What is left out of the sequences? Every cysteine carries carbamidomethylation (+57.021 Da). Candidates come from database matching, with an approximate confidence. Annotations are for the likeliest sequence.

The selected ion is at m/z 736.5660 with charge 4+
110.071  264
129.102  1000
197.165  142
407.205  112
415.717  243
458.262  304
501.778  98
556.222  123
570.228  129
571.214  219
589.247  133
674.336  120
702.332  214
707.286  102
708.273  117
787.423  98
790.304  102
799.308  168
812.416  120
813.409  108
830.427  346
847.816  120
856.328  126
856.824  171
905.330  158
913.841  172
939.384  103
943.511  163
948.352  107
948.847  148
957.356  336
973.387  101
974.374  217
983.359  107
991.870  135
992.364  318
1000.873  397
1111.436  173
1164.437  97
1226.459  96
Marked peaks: none made
Interpretation: no reliable match
Precursor neutral mass: 2942.235 Da

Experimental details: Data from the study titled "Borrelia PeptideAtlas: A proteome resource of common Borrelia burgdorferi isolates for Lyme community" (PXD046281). Organism(s): Borreliella burgdorferi. Sample conditions: run type: fraction series; strain: B31-5A4; extract: total proteome, high pH reversed-phase fractionation; fraction: fraction 5.